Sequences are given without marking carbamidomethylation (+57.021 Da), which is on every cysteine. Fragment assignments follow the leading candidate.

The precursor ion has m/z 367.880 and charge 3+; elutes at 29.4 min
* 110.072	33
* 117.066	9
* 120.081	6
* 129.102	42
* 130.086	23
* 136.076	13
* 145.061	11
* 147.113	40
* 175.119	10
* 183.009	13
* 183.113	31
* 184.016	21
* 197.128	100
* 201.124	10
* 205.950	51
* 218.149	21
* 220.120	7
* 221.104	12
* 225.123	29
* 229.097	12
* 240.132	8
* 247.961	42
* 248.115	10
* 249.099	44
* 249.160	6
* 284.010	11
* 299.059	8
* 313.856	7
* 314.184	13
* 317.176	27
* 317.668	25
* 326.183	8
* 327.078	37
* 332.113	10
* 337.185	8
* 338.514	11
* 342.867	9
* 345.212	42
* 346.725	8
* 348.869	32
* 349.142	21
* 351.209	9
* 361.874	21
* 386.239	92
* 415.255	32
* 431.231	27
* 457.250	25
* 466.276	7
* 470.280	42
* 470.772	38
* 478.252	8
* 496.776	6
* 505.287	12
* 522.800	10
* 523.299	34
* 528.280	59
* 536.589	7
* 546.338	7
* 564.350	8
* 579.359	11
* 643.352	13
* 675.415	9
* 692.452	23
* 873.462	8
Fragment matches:
147.113: y(1)
466.276: y(3)
579.359: y(4)
346.725: y(5)^2+
415.255: y(6)^2+
522.800: y(8)^2+
348.869: y(8)^3+
145.061: b(2)
129.102: y(1)-18
130.086: y(1)-17
675.415: y(5)-17
470.772: y(7)-17^2+
117.066: a(2)
361.874: parent-18^3+
546.338: internal LIRY
110.072: imm H
136.076: imm Y
Candidates, best first:
#1 GSQHLIRYK, 90%
Theoretical neutral mass: 1100.6091 Da; Intensity explained: 25%; Cleavages seen: 7 of 8; Source protein: DNA replication complex GINS protein SLD5 (GINS4, Q9BRT9); Measured neutral mass: 1100.618 Da; Residues the ladder does not order: R7-Y8

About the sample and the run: This one is from Homo sapiens. The digestion used trypsin. Fragmented by HCD.